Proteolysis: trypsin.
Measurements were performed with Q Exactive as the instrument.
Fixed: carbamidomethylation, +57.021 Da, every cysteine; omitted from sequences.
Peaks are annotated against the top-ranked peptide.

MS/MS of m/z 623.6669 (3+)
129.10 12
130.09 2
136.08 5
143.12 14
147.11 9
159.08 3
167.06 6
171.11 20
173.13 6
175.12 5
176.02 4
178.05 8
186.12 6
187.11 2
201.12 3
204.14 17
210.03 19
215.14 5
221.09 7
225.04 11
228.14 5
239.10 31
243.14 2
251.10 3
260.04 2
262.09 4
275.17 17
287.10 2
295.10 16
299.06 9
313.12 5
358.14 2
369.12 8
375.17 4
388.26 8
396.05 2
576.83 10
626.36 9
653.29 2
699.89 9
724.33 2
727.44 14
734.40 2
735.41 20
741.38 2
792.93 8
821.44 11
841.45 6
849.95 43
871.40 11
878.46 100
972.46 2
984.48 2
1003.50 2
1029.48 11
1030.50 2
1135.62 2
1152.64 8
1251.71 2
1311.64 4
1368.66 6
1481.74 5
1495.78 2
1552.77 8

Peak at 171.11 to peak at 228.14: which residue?
Observed difference: 57.03. Matching residue: glycine (G). Residue mass: 57.02.

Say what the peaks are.
147.11 (y1); 204.14 (y2); 275.17 (y3); 388.26 (y4); 727.44 (y7); 1152.64 (y11); 576.83 (y11++); 1251.71 (y12); 626.36 (y12++); 699.89 (y13++); 735.41 (y14++); 792.93 (y15++); 821.44 (y16++); 849.95 (y17++); 878.46 (y18++); 171.11 (b2); 228.14 (b3); 1481.74 (b15); 741.38 (b15++); 129.10 (y1-H2O); 130.09 (y1-NH3); 186.12 (y2-H2O); 187.11 (y2-NH3); 1135.62 (y11-NH3); 143.12 (a2); 215.14 (internal-IE-CO); 243.14 (internal-IE); 287.10 (internal-GGGD)

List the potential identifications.
LGGGDAFVGPRDPIELAGK (0.99)

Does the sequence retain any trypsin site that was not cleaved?
The chain stayed uncut after R11, which makes 1.

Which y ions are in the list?
y1, y2, y3, y4, y7, y11, y12, y13, y14, y15, y16, y17 and y18.

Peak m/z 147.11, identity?
m/z 147.11 is due to y1, that is, the last residue (K), charge 1+.